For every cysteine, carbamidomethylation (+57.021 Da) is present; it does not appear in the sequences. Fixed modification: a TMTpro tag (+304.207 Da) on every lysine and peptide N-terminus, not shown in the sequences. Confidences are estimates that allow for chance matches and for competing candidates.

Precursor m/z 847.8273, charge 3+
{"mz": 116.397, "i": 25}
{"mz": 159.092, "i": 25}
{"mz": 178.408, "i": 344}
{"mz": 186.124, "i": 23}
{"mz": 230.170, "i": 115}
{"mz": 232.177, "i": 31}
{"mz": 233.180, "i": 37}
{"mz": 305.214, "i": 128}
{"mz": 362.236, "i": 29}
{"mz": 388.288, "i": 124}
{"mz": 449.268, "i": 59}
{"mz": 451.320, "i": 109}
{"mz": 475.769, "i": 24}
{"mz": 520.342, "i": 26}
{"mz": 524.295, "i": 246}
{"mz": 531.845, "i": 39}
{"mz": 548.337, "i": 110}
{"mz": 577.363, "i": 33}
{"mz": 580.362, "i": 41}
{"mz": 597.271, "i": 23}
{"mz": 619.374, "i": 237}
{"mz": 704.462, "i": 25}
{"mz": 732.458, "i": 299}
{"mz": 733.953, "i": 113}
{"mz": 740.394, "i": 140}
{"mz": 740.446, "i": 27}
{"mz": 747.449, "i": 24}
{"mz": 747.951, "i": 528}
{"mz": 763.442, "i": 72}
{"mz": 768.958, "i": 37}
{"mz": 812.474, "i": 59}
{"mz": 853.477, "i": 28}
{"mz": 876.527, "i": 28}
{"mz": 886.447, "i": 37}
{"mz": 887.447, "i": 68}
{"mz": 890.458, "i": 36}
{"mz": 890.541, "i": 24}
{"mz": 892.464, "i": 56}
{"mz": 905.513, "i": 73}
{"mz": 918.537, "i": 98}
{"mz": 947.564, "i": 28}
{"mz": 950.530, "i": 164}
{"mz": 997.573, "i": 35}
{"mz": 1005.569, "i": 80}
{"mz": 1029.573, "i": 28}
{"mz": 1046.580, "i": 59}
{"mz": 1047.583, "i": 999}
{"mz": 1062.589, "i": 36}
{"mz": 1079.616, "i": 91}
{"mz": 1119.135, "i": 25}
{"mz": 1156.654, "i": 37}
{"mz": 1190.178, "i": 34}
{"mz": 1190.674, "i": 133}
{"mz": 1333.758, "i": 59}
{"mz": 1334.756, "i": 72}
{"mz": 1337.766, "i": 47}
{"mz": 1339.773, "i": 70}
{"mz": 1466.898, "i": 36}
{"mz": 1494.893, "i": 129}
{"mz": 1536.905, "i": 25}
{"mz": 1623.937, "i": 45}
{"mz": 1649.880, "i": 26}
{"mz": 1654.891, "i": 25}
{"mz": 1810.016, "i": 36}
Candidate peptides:
* GSVAIWSGKPPICEK | almost certain
Modified residues: only the fixed ones
Explained intensity: 70%
Bonds covered: 14 of 14
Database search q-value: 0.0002
Taxon: Homo sapiens
Observed mass: 2540.460 Da
Order not fixed by the main ion series: none
Peak annotations:
159.092 imm(W)
305.214 intact tag
362.236 b1
449.268 b2
451.320 y1
475.769 y5++
520.342 a3
524.295 y6++
548.337 b3
577.363 internal SGK
580.362 y2
597.271 internal PPICE
619.374 b4
704.462 a5
732.458 b5
740.394 y3
740.446 y7++
747.951 b9++
763.442 internal WSGK
768.958 y8++
812.474 y9++
853.477 y4
890.541 a6
905.513 y10++
918.537 b6
950.530 y5
997.573 y12++
1005.569 b7
1029.573 y6-H2O
1047.583 y6
1062.589 b8
1466.898 a9
1494.893 b9
1536.905 y8
1623.937 y9
1810.016 y10

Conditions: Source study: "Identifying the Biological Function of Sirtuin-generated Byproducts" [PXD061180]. The sample was prepared from Homo sapiens. Conditions of this sample: strain: HCT116; material: cell lysate; extract: soluble fraction after 48-58 °C heat gradient; multiplexed treatments: water control, O-acetyl-ADP-ribose, ADP-ribose, nicotinamide, NAD, AMP (1 mM each). The digestion used trypsin. The measurements used Orbitrap Fusion Lumos as the mass spectrometer and HCD for fragmentation.